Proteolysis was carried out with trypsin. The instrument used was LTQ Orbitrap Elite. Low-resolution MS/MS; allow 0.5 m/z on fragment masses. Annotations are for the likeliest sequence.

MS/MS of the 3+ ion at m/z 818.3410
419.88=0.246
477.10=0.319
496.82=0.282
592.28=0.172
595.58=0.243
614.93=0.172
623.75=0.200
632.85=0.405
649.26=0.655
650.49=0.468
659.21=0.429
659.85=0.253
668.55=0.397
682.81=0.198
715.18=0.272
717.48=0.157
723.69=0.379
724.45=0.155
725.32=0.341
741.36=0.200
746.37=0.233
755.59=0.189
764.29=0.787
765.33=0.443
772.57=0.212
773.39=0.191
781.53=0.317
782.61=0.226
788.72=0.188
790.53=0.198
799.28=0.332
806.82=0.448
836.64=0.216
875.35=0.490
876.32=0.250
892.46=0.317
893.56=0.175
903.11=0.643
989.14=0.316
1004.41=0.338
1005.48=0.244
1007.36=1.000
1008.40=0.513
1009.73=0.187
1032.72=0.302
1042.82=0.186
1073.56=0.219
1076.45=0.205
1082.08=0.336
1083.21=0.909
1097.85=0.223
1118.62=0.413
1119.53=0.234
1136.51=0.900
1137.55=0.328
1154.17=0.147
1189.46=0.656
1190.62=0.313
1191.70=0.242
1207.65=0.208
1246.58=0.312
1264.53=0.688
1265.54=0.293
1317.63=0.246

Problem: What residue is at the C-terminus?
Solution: Lysine, i.e. K.

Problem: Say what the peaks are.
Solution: y5 477.10, y6 592.28, y7 649.26, y8 764.29, y9 892.46, y10 1007.36, y11 1136.51, y13 1264.53, y13 2+ 632.85, y14 2+ 668.55, y15 2+ 725.32, y20 2+ 1042.82, b6 746.37, b7 875.35, b8 1004.41, b10 1189.46, b11 1246.58, b12 1317.63, b12 2+ 659.21, b13 2+ 723.69, b14 2+ 781.53, b16 2+ 903.11, b18 2+ 989.14, b20 2+ 1082.08, b22 2+ 1154.17, b11-H2O 2+ 614.93, b11 2+ or y13-H2O 2+ 623.75, y8 isotope 765.33, b7 isotope 876.32, y9 isotope 893.56, b8 isotope 1005.48, y10 isotope 1008.40, y11 isotope 1137.55, b10 isotope 1190.62, y13 isotope 1265.54

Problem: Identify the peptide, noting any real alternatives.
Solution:
1) IKQSC(cam)EEENAGAEDQDGDGEGSK, 99%